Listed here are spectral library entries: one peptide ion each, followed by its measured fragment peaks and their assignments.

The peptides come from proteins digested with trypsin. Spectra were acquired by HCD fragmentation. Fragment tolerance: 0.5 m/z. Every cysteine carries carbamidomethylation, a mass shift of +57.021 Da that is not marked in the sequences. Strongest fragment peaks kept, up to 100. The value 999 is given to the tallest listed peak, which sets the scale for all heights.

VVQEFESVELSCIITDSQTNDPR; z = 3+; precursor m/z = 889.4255
[
171.13:66 a2
175.13:73 y1
187.14:22
199.11:67
213.11:17
215.19:23
227.21:16
228.15:32
229.12:22
230.09:18
246.16:31
248.04:29
254.20:20
255.14:38
258.16:48
259.13:20
270.16:25
272.19:999 y2
272.67:30
273.18:140
274.15:41
277.13:37
298.12:15
312.13:19
315.22:25
316.14:19
327.24:52 b3
328.24:17
357.17:27
361.14:32
369.17:15
370.20:16
387.19:22 y3
388.16:20
405.16:18
406.26:19
445.23:19
456.25:54 b4
457.26:31
475.25:17
504.25:15
516.17:21
517.17:19
524.31:18
528.23:19
529.27:17
534.17:23
574.27:22
575.35:29 a5
585.28:20
586.30:21
602.36:49 y5
603.41:85 b5
604.27:30 b5 isotope
624.35:22 b11++
721.42:16
730.43:28 y6
732.45:45 b6
733.44:22 b6 isotope
771.45:18
800.49:18
801.44:58
802.44:31
817.49:151 y7
818.47:56 y7 isotope
819.44:43
820.47:29
849.45:20
900.54:42 b8-H2O
901.49:32
918.57:36 b8
919.51:23 b8 isotope
932.51:101 y8
933.53:41 y8 isotope
934.51:23
948.53:18
962.51:24
1015.65:35
1016.51:29
1017.49:23
1029.65:30 b9-H2O
1030.58:21
1031.60:19
1032.57:16
1033.57:218 y9
1034.57:121 y9 isotope
1035.51:34
1047.58:97 b9
1048.60:57 b9 isotope
1049.53:30
1128.72:21
1129.60:16
1143.69:15
1146.65:121 y10
1147.70:87 y10 isotope
1148.67:26
1160.60:24 b10
1161.66:18 b10 isotope
1259.60:20
1506.85:16
]
Assignment confidence: very high

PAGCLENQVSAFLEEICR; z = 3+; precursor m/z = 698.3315
[
149.22:122
169.01:189 b2
175.08:336 y1
176.07:203
178.08:323
179.11:119
183.06:270
185.16:194
201.12:112
210.07:299
212.05:126
215.17:228
217.09:150
219.11:114
221.04:114
225.01:120
226.12:376 b3
227.25:281
229.14:117
233.14:270
239.14:123
243.15:194
244.16:190
261.17:121
275.16:120
295.16:209
297.14:128
298.19:120
299.09:160
313.29:263
314.59:169
315.24:125
318.08:143
335.12:304 y2
341.23:155
354.24:120
355.20:125
357.10:145
358.08:219
359.14:118
372.19:922
373.22:278
374.19:117
380.26:180
386.12:337 b4
396.05:118
408.21:111
409.15:155
413.15:115
427.30:129
431.33:112
435.74:201
436.18:225
448.26:284 y3
449.22:148
454.22:190
456.03:122
469.25:144
471.04:182
471.45:223
476.23:117
482.26:131
485.40:123 b9++
499.18:296 b5
500.23:114 b5 isotope
520.35:126
523.29:152
563.41:114
577.32:591 y4
578.28:260 y4 isotope
590.32:162
608.30:136
628.33:569 b6
629.33:160 b6 isotope
630.24:121
688.39:177 y5-H2O
706.35:789 y5
707.32:403 y5 isotope
739.42:113
742.40:148 b7
759.39:136
779.57:116
780.47:167
802.45:148 y6-NH3
819.50:825 y6
820.48:395 y6 isotope
853.36:156 b8-NH3
870.45:311 b8
871.45:176 b8 isotope
949.56:126
966.60:721 y7
967.60:359 y7 isotope
1037.63:306 y8
1038.56:313
1039.58:130
1124.63:999 y9
1125.71:798 y9 isotope
1126.71:335
1127.55:159
1223.87:196
]
Assignment confidence: very high